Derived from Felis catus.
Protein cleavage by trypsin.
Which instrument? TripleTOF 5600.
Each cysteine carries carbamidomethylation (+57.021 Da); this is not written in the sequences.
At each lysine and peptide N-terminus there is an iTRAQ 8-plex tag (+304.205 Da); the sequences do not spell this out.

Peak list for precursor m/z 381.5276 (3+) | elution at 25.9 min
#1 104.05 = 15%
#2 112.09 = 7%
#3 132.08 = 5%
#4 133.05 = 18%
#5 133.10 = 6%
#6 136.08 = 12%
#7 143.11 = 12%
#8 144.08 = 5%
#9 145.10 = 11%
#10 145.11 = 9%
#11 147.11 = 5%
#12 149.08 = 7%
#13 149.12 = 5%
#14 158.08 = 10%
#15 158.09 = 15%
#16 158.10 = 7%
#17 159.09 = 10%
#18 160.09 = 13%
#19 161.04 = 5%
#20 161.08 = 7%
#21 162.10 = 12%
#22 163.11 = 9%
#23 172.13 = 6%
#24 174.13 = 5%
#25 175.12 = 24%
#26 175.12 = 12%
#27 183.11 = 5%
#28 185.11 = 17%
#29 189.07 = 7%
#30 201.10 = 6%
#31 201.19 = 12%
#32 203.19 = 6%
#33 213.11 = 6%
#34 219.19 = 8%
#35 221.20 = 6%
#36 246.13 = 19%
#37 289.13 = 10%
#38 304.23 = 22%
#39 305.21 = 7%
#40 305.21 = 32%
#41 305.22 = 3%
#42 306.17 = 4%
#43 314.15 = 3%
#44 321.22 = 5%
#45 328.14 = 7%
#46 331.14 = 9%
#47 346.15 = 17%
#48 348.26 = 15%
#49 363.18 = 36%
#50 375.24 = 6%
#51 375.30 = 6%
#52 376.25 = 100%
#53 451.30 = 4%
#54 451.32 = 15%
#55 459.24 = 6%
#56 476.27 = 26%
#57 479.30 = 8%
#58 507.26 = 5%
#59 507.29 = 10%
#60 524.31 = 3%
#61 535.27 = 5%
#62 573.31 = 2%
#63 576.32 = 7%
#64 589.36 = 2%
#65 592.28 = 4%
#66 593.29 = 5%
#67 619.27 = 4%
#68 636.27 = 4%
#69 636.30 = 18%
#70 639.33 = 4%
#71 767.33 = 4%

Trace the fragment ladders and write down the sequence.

With a charge of 3+, the precursor at m/z 381.5276 amounts to 1141.561 Da as a neutral molecule.

y series, C-terminal residue first, counted from water plus a proton (19.018):
y1 175.12: +156.10 = R
y3 363.18: +188.06 = a gap consistent with G + M, or S + T
y4 476.27: +113.09 = L/I
y5 636.30: +160.03 = C(+57.02)
y6 767.33: +131.03 = M
Subtract the last y ion from the whole peptide (MH+): 375.24 = A with the terminal +304.21

b series, reading in from the N-terminus, initial value a proton (1.007):
b1 376.25: +375.24 = A with the terminal +304.21
b2 507.29: +131.04 = M

So far the sequence reads AMCL[gap 188.06]R, with masses in place of the unread parts. Mass does not tell L from I, so L stands for either.

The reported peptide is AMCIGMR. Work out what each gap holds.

188.06: GM, 188.062 by calculation
The whole peptide comes to 1141.571 Da, against 1141.561 measured.

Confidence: 99%
Fragment annotation:
104.05	immonium M
112.09	immonium R-NH3
158.09	y1-NH3
175.12	y1
189.07	int(GM)
289.13	y2-NH3
305.21	tag ion
331.14	int(CIG)
346.15	y3-NH3
348.26	a1
363.18	y3
376.25	b1
459.24	y4-NH3
476.27	y4
479.30	a2
507.29	b2
619.27	y5-NH3
636.30	y5
639.33	a3
767.33	y6